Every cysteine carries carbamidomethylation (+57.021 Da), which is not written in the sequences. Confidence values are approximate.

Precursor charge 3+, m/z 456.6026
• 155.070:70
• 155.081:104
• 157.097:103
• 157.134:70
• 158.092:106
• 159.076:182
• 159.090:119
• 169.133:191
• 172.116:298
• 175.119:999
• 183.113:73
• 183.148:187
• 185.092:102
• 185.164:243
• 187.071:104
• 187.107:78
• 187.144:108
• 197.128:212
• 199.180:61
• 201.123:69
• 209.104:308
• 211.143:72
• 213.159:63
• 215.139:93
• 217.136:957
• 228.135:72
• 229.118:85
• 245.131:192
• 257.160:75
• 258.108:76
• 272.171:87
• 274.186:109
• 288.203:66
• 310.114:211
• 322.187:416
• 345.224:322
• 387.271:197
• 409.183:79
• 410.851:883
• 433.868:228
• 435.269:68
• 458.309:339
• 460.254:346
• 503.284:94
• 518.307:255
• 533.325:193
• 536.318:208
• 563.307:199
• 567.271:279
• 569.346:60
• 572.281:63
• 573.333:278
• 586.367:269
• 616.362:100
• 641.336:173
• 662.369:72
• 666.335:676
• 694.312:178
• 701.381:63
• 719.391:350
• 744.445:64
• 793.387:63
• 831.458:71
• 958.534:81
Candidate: SPVLLNGTQALVR
Confidence: 95%
Could also be: none found
Modifications: none | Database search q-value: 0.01 | From protein: Pyruvate ferredoxin/flavodoxin oxidoreductase family protein (SPO1873, Q5LS95) | Observed mass: 1366.786 Da | Stretches of unproven order: S1-P2, V3-T8
Matched peaks:
ion	m/z
y1 +R	175.119
y2 +V	274.186
y3 +L	387.271
y4 +A	458.309
y5 +Q	586.367
b2 +SP	185.092
y1-NH3	158.092
y2-NH3	257.160
y5-NH3	569.346
a2	157.097
Probable second peptide in the scan: AHLLTIGETATIK (3+, m/z 456.60): b2 209.104, b3 322.187, b4 435.269, y5 533.325, b5 536.318, y6 662.369, y7 719.391

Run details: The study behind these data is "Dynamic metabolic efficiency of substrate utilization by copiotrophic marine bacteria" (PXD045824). Organisms in this study: Alteromonas macleodii and Ruegeria pomeroyi DSS-3. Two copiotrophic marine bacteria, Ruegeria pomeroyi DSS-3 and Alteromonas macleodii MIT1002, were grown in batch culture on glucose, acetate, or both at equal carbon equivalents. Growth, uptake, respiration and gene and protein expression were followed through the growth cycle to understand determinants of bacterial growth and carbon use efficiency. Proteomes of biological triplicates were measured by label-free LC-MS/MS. Sample conditions: strain: DSS-3; material: cells; medium: acetate. Cleavage enzyme: trypsin. Instrument = Orbitrap Fusion.